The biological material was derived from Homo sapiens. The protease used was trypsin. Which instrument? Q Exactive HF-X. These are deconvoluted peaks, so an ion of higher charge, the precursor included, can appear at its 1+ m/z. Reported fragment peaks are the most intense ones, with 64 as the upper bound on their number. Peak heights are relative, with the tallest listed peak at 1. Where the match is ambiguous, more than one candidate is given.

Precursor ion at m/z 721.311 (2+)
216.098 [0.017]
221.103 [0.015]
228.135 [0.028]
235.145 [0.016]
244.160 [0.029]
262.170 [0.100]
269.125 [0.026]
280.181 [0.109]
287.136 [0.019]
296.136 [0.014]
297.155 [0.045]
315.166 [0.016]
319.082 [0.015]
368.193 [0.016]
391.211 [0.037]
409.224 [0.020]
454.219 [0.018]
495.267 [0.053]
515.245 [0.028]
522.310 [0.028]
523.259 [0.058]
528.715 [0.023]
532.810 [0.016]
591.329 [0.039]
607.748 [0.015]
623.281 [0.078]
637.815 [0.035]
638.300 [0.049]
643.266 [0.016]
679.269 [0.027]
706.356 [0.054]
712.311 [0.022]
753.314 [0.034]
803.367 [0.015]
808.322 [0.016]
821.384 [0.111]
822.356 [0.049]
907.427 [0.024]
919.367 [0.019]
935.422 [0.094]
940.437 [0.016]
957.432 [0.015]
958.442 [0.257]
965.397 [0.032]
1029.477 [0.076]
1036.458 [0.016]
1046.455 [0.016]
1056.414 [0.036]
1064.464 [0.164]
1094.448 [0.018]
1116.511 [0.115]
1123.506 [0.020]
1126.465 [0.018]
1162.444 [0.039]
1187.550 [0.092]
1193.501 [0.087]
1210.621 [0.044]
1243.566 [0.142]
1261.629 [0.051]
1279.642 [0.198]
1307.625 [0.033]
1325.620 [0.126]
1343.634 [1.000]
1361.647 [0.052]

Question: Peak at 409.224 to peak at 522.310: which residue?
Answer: The interval measures 113.086 and matches leucine or isoleucine (L/I), residue mass 113.084.

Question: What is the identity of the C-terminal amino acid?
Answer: The residue is lysine (K).

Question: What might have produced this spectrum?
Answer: VGASAHDDS(ph)LEEK(+4) (confidence 0.99)

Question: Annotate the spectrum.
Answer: 280.181: y2; 409.224: y3; 522.310: y4; 919.367: y7; 1056.414: y8; 528.715: y8^2; 607.748: y10^2; 643.266: y11^2; 228.135: b3; 315.166: b4; 523.259: b6; 638.300: b7; 753.314: b8; 1162.444: b11; 262.170: y2-H2O; 391.211: y3-H2O; 591.329: y5-H3PO4; 706.356: y6-H3PO4; 821.384: y7-H3PO4; 958.442: y8-H3PO4; 1029.477: y9-H3PO4; 515.245: y9-H3PO4^2; 1116.511: y10-H3PO4; 1187.550: y11-H3PO4; 297.155: b4-H2O; 368.193: b5-H2O; 935.422: b10-H3PO4; 1064.464: b11-H3PO4; 1193.501: b12-H3PO4; 495.267: a6; 712.311: p-H2O^2; 216.098: internal GAS; 287.136: internal GASA; 296.136: internal SAH

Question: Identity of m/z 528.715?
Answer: The signal at m/z 528.715 is annotated y8^2: the last 8 residues (HDDSLEEK), charge 2+.

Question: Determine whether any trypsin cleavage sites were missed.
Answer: Missed cleavages: none.

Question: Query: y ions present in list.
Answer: y2, y3, y4, y7, y8, y10 and y11.

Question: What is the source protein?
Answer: Structure-specific endonuclease subunit SLX4 (SLX4, Q8IY92), residues 279 to 291.